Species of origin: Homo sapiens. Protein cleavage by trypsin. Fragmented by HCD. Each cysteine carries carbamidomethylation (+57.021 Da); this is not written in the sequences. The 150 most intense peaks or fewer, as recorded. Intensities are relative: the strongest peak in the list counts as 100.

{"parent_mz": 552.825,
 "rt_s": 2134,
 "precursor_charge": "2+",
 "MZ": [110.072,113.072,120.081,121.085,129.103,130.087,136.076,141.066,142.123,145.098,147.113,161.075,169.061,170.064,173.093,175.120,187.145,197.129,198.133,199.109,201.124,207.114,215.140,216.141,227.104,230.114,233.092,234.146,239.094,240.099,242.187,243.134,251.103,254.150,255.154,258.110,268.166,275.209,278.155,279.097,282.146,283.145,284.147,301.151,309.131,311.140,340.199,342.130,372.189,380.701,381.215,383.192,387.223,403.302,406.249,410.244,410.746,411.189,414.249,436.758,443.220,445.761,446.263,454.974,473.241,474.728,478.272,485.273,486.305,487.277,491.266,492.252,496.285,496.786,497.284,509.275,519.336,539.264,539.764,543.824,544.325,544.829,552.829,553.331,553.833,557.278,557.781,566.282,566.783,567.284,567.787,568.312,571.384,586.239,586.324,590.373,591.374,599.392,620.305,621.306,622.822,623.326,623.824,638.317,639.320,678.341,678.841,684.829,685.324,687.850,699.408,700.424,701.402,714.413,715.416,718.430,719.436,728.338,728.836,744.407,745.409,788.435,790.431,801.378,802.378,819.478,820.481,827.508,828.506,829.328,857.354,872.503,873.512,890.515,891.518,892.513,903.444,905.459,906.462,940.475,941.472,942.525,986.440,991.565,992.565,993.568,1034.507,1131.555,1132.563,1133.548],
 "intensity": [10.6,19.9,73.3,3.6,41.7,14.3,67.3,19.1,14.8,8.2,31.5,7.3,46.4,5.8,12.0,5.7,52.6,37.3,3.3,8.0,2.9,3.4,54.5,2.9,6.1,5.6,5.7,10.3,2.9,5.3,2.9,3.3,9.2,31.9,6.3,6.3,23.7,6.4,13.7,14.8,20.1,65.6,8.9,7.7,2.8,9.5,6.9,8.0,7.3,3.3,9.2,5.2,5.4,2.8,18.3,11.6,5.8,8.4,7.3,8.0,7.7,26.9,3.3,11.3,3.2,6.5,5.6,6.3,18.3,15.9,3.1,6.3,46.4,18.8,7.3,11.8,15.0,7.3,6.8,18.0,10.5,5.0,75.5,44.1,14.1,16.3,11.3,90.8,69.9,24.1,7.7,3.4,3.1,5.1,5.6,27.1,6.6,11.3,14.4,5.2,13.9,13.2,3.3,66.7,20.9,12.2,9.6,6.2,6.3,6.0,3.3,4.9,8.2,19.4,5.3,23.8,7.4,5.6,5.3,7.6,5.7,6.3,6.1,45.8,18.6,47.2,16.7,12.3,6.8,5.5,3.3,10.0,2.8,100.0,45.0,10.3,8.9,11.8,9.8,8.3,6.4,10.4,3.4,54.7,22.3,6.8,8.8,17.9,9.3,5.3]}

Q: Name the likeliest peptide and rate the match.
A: ITATQALKMK (prob. 0.99)

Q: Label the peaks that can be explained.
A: 147.113: y1; 278.155: y2; 406.249: y3; 519.336: y4; 590.373: y5; 718.430: y6; 819.478: y7; 410.244: y7^2+; 890.515: y8; 445.761: y8^2+; 991.565: y9; 496.285: y9^2+; 215.140: b2; 387.223: b4; 586.324: b6; 699.408: b7; 827.508: b8; 414.249: b8^2+; 129.103: y1-H2O; 130.087: y1-NH3; 701.402: y6-NH3; 872.503: y8-H2O; 436.758: y8-H2O^2+; 487.277: y9-H2O^2+; 197.129: b2-H2O; 268.166: b3-H2O; 568.312: b6-H2O; 187.145: a2; 543.824: p-H2O^2+; 552.829: p^2+; 301.151: internal ATQ; 372.189: internal ATQA; 198.133: b2-H2O isotope; 216.141: b2 isotope; 410.746: y7^2+ isotope; 446.263: y8^2+ isotope; 496.786: y9^2+ isotope; 497.284: y9^2+ 2nd isotope; 544.325: p-H2O^2+ isotope; 544.829: p-H2O^2+ 2nd isotope; 553.331: p^2+ isotope; 553.833: p^2+ 2nd isotope; 591.374: y5 isotope; 719.436: y6 isotope; 820.481: y7 isotope; 828.506: b8 isotope; 873.512: y8-H2O isotope; 891.518: y8 isotope; 992.565: y9 isotope; 993.568: y9 2nd isotope